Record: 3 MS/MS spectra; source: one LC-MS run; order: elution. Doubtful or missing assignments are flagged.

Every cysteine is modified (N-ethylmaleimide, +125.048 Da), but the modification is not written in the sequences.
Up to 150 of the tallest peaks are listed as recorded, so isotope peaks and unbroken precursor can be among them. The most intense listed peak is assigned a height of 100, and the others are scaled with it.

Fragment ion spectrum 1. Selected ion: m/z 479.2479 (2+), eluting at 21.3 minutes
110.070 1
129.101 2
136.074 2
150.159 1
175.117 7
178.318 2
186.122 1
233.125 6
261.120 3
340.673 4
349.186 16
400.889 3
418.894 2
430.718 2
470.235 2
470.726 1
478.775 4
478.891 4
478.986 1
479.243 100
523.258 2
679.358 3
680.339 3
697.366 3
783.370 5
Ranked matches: no reliable match

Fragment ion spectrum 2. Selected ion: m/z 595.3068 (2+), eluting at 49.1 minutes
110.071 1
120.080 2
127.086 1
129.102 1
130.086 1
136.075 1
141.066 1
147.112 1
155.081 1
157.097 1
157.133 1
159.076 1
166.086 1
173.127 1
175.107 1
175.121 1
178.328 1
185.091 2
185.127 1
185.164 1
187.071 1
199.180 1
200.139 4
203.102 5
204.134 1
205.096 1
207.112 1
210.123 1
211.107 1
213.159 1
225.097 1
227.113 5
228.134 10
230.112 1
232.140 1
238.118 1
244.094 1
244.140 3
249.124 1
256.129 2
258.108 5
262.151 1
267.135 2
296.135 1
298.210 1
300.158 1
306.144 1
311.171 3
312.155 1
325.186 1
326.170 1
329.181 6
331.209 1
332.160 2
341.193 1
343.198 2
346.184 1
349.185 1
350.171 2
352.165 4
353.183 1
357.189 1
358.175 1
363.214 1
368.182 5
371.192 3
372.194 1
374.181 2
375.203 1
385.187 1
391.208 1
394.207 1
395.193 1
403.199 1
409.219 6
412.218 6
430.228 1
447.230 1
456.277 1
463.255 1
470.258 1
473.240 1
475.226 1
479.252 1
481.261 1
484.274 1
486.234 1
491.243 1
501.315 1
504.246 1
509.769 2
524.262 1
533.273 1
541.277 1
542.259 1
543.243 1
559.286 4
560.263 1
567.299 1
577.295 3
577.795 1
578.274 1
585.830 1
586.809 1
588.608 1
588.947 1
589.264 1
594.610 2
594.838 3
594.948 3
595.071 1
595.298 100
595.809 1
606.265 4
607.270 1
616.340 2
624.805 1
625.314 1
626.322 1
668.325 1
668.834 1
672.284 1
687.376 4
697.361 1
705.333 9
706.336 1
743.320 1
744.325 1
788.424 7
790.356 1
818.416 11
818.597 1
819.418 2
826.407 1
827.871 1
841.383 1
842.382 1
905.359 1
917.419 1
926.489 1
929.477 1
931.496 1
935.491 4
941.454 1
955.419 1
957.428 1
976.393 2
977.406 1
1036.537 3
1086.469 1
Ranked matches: unknown
Some peaks fit a peptide that may have been co-isolated: GPTFTADAVVGR (2+), giving 155.081 = b2, 175.121 = y1, 232.140 = y2, 256.129 = b3, 331.209 = y3, 403.199 = b4, 501.315 = y5, 504.246 = b5, 616.340 = y6, 687.376 = y7, 788.424 = y8, 935.491 = y9, 1036.537 = y10

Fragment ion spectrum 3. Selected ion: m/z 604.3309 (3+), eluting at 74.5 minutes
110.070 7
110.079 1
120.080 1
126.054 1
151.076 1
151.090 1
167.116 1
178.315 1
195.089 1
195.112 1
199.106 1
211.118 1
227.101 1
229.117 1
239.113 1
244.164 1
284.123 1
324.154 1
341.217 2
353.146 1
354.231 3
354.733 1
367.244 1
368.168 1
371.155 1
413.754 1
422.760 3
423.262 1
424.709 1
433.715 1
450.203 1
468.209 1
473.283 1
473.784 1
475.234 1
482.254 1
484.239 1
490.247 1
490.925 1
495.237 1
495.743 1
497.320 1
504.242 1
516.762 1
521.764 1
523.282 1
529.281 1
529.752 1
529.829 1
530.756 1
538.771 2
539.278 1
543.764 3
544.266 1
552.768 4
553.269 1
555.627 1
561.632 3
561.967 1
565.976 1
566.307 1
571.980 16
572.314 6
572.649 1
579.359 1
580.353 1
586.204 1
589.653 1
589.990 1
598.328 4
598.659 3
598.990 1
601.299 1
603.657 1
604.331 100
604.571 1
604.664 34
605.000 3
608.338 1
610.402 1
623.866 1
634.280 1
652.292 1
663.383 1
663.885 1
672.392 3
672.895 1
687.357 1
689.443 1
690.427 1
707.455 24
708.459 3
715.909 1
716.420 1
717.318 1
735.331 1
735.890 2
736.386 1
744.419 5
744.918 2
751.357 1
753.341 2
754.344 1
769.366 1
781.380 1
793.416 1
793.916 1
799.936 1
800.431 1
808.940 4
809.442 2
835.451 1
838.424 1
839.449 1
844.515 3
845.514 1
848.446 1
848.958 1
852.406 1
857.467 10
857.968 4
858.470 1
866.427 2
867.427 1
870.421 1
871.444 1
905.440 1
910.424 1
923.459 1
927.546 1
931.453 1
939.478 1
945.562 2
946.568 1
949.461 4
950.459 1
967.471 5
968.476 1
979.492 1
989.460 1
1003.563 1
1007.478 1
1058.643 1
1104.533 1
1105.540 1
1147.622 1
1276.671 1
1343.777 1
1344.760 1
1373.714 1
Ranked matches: unidentified

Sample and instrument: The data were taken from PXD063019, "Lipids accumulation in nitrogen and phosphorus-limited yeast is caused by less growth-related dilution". The study's record names Yarrowia lipolytica and Rhodotorula toruloides. The digestion used trypsin. Dissociation method: HCD.